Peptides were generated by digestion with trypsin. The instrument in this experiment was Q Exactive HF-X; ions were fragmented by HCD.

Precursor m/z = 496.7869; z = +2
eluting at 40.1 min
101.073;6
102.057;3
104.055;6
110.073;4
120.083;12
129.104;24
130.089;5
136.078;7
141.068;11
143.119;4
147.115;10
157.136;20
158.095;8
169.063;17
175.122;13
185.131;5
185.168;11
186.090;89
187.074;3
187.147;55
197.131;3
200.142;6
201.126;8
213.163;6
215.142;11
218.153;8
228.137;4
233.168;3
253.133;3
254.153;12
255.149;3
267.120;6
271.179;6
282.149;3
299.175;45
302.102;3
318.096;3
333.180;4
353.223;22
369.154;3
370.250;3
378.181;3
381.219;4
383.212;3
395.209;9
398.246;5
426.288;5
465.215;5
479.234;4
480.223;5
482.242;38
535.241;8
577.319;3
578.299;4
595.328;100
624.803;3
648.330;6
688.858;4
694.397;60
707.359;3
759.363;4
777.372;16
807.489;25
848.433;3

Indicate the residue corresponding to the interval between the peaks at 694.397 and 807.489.
The residue matching the gap of 113.092 is leucine or isoleucine (L/I), residue mass 113.084.

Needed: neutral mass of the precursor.
Multiplying (m/z − 1.00728) by 2 gives a neutral mass of 991.559 Da.

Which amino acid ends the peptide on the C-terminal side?
That is arginine (R).

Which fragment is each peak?
136.078: imm. Y; 158.095: a2; 169.063: b2-NH3; 175.122: y1; 185.168: int. LV-CO; 186.090: b2; 200.142: int. NL-CO; 201.126: int. IS; 213.163: int. LV; 228.137: int. NL; 271.179: a3; 282.149: b3-NH3; 299.175: b3; 370.250: a4; 378.181: y3-NH3; 381.219: b4-NH3; 395.209: y3; 398.246: b4; 465.215: y4-NH3; 482.242: y4; 577.319: y5-H2O; 578.299: y5-NH3; 595.328: y5; 694.397: y6; 807.489: y7

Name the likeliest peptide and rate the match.
- ANLVISGYR | confident

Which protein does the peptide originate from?
UPF0398 protein MX635_11425 (MX635_11425, A0AAW8RB57, Carnobacterium divergens), residues 2 to 10 (other genes whose proteins hold it: 1).